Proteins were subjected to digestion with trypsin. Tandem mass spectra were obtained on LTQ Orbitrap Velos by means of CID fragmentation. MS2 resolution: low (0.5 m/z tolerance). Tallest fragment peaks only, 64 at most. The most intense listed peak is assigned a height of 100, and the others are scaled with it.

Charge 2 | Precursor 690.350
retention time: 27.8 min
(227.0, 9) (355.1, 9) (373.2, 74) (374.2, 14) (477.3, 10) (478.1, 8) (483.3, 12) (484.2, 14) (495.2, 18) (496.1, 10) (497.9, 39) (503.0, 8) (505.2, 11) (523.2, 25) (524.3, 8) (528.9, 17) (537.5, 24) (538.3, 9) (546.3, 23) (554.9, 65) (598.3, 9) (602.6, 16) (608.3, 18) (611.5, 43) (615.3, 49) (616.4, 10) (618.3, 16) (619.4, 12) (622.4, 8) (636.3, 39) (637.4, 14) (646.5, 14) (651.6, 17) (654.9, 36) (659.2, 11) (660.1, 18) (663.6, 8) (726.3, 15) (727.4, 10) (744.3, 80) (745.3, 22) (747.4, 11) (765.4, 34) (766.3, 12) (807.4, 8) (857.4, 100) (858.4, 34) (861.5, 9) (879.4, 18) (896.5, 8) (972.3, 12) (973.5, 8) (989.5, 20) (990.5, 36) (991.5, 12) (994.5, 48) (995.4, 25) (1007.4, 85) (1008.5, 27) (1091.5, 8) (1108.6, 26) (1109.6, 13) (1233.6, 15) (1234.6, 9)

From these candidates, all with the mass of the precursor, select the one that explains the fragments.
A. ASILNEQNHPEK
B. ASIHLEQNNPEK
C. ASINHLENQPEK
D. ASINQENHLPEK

C (ASINHLENQPEK).

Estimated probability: 0.99
Peaks accounted for: 857.4 is y7, 1007.4 is b9, 744.3 is y6, 373.2 is y3, 554.9 is y9 2+, 615.3 is y5, 994.5 is y8, 611.5 is y10 2+, 497.9 is y8 2+, 636.3 is b6, 654.9 is y11 2+, 858.4 is y7 isotope, 765.4 is b7, 1008.5 is b9 isotope, 1108.6 is y9, 995.4 is y8 isotope, 523.2 is b5, 745.3 is y6 isotope, 989.5 is b9-H2O, 608.3 is a6 or b11-H2O 2+, 495.2 is a5, 879.4 is b8, 618.3 is b6-H2O, 1233.6 is b11, 726.3 is y6-H2O, 374.2 is y3 isotope, 484.2 is y4-NH3, 637.4 is b6 isotope, 1109.6 is y9 isotope, 766.3 is b7 isotope, 747.4 is b7-H2O, 505.2 is b5-H2O, 616.4 is y5 isotope, 1234.6 is b11 isotope, 598.3 is y5-NH3, 524.3 is b5 isotope, 1091.5 is y9-NH3